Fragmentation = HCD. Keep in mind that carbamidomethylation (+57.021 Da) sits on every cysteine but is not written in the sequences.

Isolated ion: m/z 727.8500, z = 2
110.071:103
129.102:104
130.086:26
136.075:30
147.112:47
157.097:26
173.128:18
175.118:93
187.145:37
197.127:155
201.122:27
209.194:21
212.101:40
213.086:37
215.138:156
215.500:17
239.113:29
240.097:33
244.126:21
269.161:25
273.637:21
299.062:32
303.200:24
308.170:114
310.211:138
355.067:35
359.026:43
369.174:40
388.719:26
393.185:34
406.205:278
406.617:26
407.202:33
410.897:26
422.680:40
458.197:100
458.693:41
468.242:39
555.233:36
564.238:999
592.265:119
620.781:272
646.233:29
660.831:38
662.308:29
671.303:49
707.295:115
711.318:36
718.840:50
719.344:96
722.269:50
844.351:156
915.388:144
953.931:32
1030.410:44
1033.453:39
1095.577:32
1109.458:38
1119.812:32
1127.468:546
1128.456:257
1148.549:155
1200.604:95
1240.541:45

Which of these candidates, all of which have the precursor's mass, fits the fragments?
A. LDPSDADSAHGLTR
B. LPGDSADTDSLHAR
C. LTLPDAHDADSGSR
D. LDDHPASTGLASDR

Candidate C, LTLPDAHDADSGSR. b and y ion matches: 2 for A, 2 for B, 15 for C and 2 for D.

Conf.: confident
Annotated peaks: {"175.118": "y1", "406.205": "y4", "592.265": "y6", "707.295": "y7", "844.351": "y8", "422.680": "y8^2+", "915.388": "y9", "458.197": "y9^2+", "1030.410": "y10", "1127.468": "y11", "564.238": "y11^2+", "1240.541": "y12", "620.781": "y12^2+", "671.303": "y13^2+", "215.138": "b2", "1109.458": "y11-H2O", "555.233": "y11-H2O^2+", "197.127": "b2-H2O", "310.211": "b3-H2O", "187.145": "a2", "718.840": "precursor-H2O^2+", "213.086": "internal-PD", "110.071": "imm(H)"}